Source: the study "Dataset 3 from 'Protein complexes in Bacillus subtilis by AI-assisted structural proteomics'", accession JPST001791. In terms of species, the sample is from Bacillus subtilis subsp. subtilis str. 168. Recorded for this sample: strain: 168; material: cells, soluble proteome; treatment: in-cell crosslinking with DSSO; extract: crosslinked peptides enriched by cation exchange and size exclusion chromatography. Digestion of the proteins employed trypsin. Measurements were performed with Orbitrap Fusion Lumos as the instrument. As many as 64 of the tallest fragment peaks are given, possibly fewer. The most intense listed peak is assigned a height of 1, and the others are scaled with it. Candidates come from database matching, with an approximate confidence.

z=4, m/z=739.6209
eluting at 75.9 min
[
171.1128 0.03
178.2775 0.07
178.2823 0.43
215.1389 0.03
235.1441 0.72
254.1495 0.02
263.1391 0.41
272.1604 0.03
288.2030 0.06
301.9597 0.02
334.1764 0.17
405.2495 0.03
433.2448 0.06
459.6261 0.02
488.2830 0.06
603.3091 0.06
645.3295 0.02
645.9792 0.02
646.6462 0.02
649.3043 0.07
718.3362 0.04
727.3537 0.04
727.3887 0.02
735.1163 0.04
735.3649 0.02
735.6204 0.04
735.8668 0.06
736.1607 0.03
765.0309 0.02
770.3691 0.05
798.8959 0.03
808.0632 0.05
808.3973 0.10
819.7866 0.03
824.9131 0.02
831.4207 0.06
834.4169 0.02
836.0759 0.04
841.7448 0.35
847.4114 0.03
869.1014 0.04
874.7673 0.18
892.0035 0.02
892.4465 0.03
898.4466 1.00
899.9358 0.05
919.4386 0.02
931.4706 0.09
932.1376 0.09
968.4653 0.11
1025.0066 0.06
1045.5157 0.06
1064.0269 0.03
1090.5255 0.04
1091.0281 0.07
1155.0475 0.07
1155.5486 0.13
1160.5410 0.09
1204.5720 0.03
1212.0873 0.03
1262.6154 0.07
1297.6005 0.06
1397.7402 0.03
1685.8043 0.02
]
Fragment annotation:
  288.2030 y2 +LR
  488.2830 y4 +AE
  603.3091 y5 +D
  718.3362 y6 +D
  831.4207 y7 +I
  1045.5157 y9 +DV
  1160.5410 y10 +D
  1297.6005 y11 +H
  649.3043 y11^2
  798.8959 y14^2 +SLV
  834.4169 y15^2 +A
  899.9358 y16^2 +M
  968.4653 y17^2 +H
  645.9792 y17^3
  1025.0066 y18^2 +I
  1090.5255 y19^2 +M
  727.3537 y19^3
  1155.0475 y20^2 +E
  770.3691 y20^3
  808.0632 y21^3 +L
  841.7448 y22^3 +T
  874.7673 y23^3 +V
  898.4466 y24^3 +A
  931.4706 y25^3 +V
  263.1391 b2 +YV
  334.1764 b3 +A
  433.2448 b4 +V
  235.1441 a2
  405.2495 a4
  735.1163 precursor-H2O^4
  735.3649 precursor-NH3^4
  171.1128 VA internal
  215.1389 TL internal
  254.1495 AVT-H2O internal
  272.1604 AVT internal
  735.6204 precursor-NH3^4 M+1
  735.8668 precursor-NH3^4 M+2
  808.3973 y21^3 M+1
  1091.0281 y19^2 M+1
  1155.5486 y20^2 M+1
ID: YVAVTLEMIHMASLVHDDVIDDAELR (99%)
Elemental formula: C129H207N33O42S2
Explained intensity: 80%
Cleavages seen: 20 of 25
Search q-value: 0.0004
From protein: Heptaprenyl diphosphate synthase component 2 (hepT, P31114)
Position in protein: 96-121